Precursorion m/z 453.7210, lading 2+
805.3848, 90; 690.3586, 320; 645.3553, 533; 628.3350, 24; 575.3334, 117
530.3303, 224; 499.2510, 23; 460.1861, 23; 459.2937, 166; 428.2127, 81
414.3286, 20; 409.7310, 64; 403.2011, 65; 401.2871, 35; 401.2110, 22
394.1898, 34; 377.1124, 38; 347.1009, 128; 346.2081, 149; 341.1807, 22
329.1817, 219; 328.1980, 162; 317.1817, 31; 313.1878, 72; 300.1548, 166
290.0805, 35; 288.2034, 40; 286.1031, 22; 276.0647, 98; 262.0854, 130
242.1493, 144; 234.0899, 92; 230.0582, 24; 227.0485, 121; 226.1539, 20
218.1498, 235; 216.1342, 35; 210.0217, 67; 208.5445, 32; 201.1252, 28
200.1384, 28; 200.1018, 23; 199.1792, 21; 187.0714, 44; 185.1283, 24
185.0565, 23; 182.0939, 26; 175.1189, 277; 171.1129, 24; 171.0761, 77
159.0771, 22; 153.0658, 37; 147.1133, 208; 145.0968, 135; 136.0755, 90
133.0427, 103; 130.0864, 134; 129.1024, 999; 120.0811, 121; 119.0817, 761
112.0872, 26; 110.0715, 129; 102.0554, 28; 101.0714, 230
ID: TC[+57.0215]DALQAK (almost certain)
Mods: carbamidomethylation on C2; Formula: C36H63N11O14S; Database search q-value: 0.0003; Source protein: NAD(P) transhydrogenase, mitochondrial (NNT, Q13423); Position in protein: 1072-1079; Precursor neutral mass: 905.427 Da
Interpreted peaks: y1 = 147.11, y2 = 218.15, y3 = 346.21, y4 = 459.29, y5 = 530.33, y6 = 645.36, y7 = 805.38, y7++ = 403.20, b2 = 262.09, b3 = 377.11, y1-H2O = 129.10, y1-NH3 = 130.09, y2-H2O = 200.14, y2-NH3 = 201.13, y3-H2O = 328.20, y3-NH3 = 329.18, y6-NH3 = 628.34, y7-H2O++ = 394.19, a2 = 234.09, int DAL = 300.15, int ALQ = 313.19, int C[+57.0215]DA = 347.10, int DALQ = 428.21, int C[+57.0215]DAL = 460.19, immonium Q = 101.07, immonium C(cam) = 133.04

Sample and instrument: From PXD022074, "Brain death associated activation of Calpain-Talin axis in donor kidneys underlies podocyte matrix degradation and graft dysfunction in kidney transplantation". The material is from Homo sapiens. Experimental condition: run type: fraction series; material: kidney cortex biopsy, pooled; fraction: gel slice 06. Protease: trypsin. Spectra from Q Exactive HF.